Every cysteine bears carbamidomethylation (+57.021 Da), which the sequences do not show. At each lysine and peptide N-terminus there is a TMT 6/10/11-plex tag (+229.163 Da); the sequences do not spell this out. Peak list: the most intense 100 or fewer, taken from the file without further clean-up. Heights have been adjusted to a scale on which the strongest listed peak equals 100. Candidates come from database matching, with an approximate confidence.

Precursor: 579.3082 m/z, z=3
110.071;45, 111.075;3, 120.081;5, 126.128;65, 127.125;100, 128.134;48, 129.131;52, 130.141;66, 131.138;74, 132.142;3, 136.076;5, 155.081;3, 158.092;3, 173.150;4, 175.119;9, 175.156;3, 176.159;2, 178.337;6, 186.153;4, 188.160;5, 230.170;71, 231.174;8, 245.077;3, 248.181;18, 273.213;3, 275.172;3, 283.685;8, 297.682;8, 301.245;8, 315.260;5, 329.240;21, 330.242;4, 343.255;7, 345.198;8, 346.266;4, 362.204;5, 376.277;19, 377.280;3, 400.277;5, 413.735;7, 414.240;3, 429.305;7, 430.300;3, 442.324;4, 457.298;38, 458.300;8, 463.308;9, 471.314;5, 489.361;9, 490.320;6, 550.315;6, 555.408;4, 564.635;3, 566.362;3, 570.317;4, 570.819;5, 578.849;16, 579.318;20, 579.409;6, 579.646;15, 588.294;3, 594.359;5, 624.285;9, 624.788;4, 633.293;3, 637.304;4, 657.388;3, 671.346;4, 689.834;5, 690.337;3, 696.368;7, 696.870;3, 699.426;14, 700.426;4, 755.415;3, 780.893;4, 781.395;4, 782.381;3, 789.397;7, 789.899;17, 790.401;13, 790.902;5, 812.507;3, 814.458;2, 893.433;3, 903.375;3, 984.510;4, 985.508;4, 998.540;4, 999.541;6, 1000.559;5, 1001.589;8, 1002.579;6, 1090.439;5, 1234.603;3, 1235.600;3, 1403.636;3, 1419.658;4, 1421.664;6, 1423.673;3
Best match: DYETATLSDIK with a sodium ion in place of a proton (+21.982 Da) (unlocalised), probability 0.30
Observed mass: 1734.903 Da
Peak annotations:
376.277	y1
489.361	y2
550.315	y8^2+
696.368	y10^2+
345.198	b1
637.304	b3
136.076	Imm-Y
230.170	intact tag
126.128	reporter
127.125	reporter
128.134	reporter
129.131	reporter
130.141	reporter
131.138	reporter
132.142	reporter M+1
231.174	intact tag M+1
377.280	y1 M+1
696.870	y10^2+ M+1

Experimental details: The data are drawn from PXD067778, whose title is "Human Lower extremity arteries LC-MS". The sample analysed here came from Homo sapiens. enzyme=trypsin. Precursors were fragmented using HCD; instrument: TripleTOF 5600.